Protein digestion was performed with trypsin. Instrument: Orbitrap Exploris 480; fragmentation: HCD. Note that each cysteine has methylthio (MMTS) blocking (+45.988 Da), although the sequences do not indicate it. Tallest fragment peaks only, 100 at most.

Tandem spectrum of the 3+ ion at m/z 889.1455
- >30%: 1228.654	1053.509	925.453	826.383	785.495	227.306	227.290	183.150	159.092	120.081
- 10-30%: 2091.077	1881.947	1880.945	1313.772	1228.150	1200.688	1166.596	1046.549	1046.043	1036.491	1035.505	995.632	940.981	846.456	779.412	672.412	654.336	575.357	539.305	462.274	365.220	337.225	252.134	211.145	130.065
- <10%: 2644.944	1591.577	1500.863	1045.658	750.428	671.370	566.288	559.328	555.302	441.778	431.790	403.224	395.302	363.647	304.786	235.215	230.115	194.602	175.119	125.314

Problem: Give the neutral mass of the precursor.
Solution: (m/z − 1.00728) × 3 = 2664.415 Da.

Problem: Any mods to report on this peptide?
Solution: Negative.

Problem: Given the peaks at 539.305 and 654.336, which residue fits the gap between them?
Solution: The match is aspartate (D): gap 115.031, residue mass 115.027.

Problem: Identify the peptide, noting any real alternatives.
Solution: LPPGPIPIPIFGNWLQVGDDLNHR
Estimated probability: 90%
Other possibilities: PLPGPIPIPIFGNWLQVGDDLNHR (5%)

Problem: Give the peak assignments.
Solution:
175.119 → y1
539.305 → y4
654.336 → y5
826.383 → y7
925.453 → y8
1053.509 → y9
1166.596 → y10
1880.945 → y16
940.981 → y16^2+
2091.077 → y18
1046.043 → y18^2+
1228.150 → y22^2+
211.145 → b2
365.220 → b4
462.274 → b5
575.357 → b6
672.412 → b7
785.495 → b8
995.632 → b10
1313.772 → b13
1035.505 → y9-H2O
1036.491 → y9-NH3
183.150 → a2
337.225 → a4
252.134 → internal PPG
559.328 → internal PPGPIP
120.081 → F immonium
159.092 → W immonium
1046.549 → y18^2+ iso1
1881.947 → y16 iso1

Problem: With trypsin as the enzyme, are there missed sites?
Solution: No site was missed.

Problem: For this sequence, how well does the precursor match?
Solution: Theory gives m/z 889.1465; the error is then -1.1 ppm.

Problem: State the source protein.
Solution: Trans-cinnamate 4-monooxygenase (CYP73A5, P92994), residues 33 to 56; number of other genes with the same peptide: 4.

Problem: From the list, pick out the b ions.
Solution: b2, b4, b5, b6, b7, b8, b10 and b13.